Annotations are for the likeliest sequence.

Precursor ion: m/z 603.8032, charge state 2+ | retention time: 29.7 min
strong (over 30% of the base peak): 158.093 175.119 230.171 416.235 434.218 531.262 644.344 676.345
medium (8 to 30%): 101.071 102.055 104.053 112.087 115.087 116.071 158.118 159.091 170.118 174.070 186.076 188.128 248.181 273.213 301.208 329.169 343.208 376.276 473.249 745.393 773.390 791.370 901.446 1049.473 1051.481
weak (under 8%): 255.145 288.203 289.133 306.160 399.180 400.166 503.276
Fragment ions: 175.119 (y1 +R), 306.160 (y2 +M), 434.218 (y3 +Q), 676.345 (y5 +IE), 791.370 (y6 +D), 301.208 (b1 +[+229.1629]-A), 416.235 (b2 +D), 531.262 (b3 +D), 644.344 (b4 +I), 773.390 (b5 +E), 901.446 (b6 +Q), 158.093 (y1-17), 289.133 (y2-17), 273.213 (a1), 745.393 (a5), 101.071 (immonium Q), 102.055 (immonium E), 104.053 (immonium M), 112.087 (immonium R-17), 230.171 (whole tag)
Top hit: [+229.1629]-ADDIEQMR (confident)
PTMs: a TMT 6/10/11-plex tag on the N-terminus | Formula: C46[13C]4H84N13[15N]O18S | Calculated mass: 1205.5913 Da | Precursor error: +0.4 ppm | Matched intensity: 69% | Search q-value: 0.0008 | From protein: TBC1 domain family member 9B (Tbc1d9b, Q5SVR0) | Precursor neutral mass: 1205.592 Da

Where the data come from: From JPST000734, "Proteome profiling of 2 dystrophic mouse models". This one is from Mus musculus. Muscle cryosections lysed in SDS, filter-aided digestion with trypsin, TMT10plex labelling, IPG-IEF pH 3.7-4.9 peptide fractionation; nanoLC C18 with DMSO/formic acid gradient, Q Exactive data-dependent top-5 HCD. The sample: strain: C57BL/6 background; material: tibialis anterior muscle; health: mixed: healthy and Duchenne muscular dystrophy models; multiplexed genotypes: wild type, mdx, mdx52 (3 mice each); fraction: IEF fraction 13. Enzyme used for proteolysis: trypsin. Tandem mass spectra were obtained on Q Exactive by means of HCD fragmentation.